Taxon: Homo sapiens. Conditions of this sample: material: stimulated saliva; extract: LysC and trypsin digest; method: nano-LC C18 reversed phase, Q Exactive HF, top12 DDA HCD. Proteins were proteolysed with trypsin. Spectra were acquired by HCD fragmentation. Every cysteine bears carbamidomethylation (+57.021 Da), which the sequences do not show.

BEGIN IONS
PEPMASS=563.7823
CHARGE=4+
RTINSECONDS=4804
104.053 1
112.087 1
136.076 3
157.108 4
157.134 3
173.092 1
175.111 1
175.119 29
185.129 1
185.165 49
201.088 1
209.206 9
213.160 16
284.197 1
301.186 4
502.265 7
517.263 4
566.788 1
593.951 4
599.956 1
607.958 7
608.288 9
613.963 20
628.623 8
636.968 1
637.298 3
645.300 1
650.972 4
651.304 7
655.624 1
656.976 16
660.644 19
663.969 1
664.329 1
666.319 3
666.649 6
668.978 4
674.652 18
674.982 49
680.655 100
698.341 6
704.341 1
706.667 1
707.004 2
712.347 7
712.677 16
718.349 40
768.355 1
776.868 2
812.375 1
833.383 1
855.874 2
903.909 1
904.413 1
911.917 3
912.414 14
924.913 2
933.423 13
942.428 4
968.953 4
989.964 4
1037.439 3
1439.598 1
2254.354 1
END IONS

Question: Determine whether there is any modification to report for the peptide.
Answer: No, none.

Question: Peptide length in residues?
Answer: It has 18 residues.

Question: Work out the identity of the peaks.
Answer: 175.119 = y1+ +R, 301.186 = y4++ +RNR, 502.265 = y8++, 566.788 = y9++ +E, 712.347 = y11++ +QY, 776.868 = y12++ +E, 613.963 = y14+++ +MR, 656.976 = y15+++ +E, 680.655 = y16+++ +A, 718.349 = y17+++ +L, 213.160 = b2+ +VL, 284.197 = b3+ +A, 157.108 = y1-H2O+, 768.355 = y12-NH3++, 185.165 = a2+, 157.134 = int. LA-CO, 173.092 = int. AE-CO, 185.129 = int. LA, 201.088 = int. AE, 104.053 = imm M, 112.087 = imm R-NH3, 136.076 = imm Y

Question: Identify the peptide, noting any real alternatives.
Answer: VLAEMREQYEAMAERNRR
Estimated probability: 99%

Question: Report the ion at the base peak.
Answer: At m/z 680.655: y16+++, corresponding to the last 16 residues (AEMREQYEAMAERNRR), charge 3+.

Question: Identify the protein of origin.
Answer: Keratin, type I cytoskeletal 13 (KRT13, P13646), residues 273 to 290.

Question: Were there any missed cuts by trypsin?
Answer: 3 (after R6, R15 and R17).